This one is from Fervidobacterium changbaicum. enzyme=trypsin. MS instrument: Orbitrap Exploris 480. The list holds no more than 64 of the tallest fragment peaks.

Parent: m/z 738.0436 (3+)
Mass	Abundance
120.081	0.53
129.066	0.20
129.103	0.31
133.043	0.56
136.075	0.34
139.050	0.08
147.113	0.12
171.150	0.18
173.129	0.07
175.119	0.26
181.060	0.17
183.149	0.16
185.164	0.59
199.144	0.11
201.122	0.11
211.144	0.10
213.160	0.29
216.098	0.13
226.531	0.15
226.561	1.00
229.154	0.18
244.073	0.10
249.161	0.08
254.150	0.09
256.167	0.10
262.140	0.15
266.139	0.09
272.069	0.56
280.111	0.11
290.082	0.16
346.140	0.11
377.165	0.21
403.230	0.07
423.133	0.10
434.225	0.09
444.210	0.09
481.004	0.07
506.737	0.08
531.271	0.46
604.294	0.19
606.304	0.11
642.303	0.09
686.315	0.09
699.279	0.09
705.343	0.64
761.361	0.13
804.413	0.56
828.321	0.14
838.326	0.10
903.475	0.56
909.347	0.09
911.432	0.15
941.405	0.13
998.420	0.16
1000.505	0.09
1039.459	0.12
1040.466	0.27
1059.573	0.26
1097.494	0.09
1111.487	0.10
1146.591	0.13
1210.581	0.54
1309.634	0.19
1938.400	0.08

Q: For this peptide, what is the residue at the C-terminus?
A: Lysine (K).

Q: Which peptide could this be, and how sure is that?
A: VLLDAHM(ox)DEIGVVVTNIDDK
Conf.: very high
Not ruled out: n/a

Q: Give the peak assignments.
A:
m/z 129.10: y1-H2O
m/z 147.11: y1
m/z 185.16: a2
m/z 213.16: b2
m/z 256.17: int GVV
m/z 262.14: y2
m/z 377.17: y3
m/z 444.21: int TNID
m/z 604.29: y5
m/z 705.34: y6
m/z 804.41: y7
m/z 903.48: y8
m/z 911.43: b8
m/z 1040.47: b9
m/z 1059.57: y10
m/z 1210.58: b11
m/z 1309.63: b12